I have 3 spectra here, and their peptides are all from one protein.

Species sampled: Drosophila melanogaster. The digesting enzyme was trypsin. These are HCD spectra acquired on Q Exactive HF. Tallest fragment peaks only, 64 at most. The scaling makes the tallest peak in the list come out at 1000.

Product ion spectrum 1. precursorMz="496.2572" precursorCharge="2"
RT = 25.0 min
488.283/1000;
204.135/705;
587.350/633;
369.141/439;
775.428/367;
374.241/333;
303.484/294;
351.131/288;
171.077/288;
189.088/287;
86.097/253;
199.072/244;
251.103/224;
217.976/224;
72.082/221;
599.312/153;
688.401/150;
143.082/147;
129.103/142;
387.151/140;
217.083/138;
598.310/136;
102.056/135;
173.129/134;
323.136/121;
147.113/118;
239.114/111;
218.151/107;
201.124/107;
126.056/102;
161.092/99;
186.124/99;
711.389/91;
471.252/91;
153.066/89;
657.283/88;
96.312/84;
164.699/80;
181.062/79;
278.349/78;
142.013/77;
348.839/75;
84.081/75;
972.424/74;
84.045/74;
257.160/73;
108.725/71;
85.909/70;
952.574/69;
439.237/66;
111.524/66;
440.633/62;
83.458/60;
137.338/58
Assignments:
147.113  y1
204.135  y2
374.241  y4
488.283  y5
587.350  y6
688.401  y7
775.428  y8
217.083  b2
129.103  y1-H2O
186.124  y2-H2O
471.252  y5-NH3
199.072  b2-H2O
387.151  b4-H2O
657.283  b7-H2O
102.056  a1
189.088  a2
173.129  int TV-CO
201.124  int TV
72.082  immonium V
84.045  immonium E-H2O
84.081  immonium K-NH3
86.097  immonium L/I
Match: ESSTVNGIGK
Match confidence: very strong

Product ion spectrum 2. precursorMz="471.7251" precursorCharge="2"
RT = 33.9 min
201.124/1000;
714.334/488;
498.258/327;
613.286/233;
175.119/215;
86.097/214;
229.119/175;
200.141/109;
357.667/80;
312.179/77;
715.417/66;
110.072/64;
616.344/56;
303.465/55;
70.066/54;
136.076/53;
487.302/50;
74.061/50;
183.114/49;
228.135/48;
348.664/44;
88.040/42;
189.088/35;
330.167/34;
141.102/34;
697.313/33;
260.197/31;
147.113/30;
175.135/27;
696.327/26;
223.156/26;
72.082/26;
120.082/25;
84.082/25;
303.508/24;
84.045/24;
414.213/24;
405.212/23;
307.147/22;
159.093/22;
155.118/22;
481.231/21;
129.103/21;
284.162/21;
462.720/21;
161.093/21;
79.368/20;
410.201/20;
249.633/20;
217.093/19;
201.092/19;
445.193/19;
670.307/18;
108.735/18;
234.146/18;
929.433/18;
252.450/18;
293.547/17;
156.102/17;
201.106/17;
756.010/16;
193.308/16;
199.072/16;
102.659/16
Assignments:
175.119  y1
312.179  y2
498.258  y3
613.286  y4
307.147  y4 2+
714.334  y5
357.667  y5 2+
414.213  y6 2+
229.119  b2
330.167  b3
445.193  b4
481.231  y3-NH3
696.327  y5-H2O
697.313  y5-NH3
348.664  y5-H2O 2+
405.212  y6-H2O 2+
88.040  a1
201.124  a2
462.720  prec-H2O 2+
74.061  immonium T
86.097  immonium L/I
110.072  immonium H
159.093  immonium W
Match: DLTDWHR
Match confidence: very strong

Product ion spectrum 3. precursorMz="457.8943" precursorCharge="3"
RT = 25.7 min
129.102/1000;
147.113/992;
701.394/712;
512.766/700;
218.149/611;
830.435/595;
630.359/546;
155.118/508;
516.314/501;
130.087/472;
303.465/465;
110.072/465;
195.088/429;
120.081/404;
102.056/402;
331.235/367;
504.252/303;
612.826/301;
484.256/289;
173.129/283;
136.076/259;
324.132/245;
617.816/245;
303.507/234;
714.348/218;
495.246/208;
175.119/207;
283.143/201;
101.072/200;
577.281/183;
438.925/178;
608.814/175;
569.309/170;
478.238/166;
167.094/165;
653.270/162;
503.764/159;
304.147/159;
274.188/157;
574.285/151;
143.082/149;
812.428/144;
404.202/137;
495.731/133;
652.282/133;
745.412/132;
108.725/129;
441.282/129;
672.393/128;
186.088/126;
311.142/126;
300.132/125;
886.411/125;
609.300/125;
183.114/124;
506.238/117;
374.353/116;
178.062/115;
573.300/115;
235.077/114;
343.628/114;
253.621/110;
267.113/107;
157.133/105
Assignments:
147.113  y1
218.149  y2
331.235  y3
516.314  y5
630.359  y6
701.394  y7
830.435  y8
484.256  y9 2+
512.766  y10 2+
569.309  y11 2+
612.826  y12 2+
235.077  b2
129.102  y1-H2O
130.087  y1-NH3
441.282  y4-H2O
812.428  y8-H2O
503.764  y10-H2O 2+
504.252  y10-NH3 2+
653.270  b6-H2O
167.094  int GH-CO
186.088  int AN
195.088  int GH
300.132  int NGQ
324.132  int GHE
101.072  immonium Q
102.056  immonium E
110.072  immonium H
Match: M(ox)SIGHEANGQLAK
Match confidence: very strong

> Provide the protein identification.
Ribonucleoside-diphosphate reductase subunit M2 (RnrS, P48592).

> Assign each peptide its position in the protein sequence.
MSIGHEANGQLAK (34-46), ESSTVNGIGK (47-56), DLTDWHR (116-122).

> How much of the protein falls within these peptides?
They cover 8% of the protein, 30 of its 393 residues.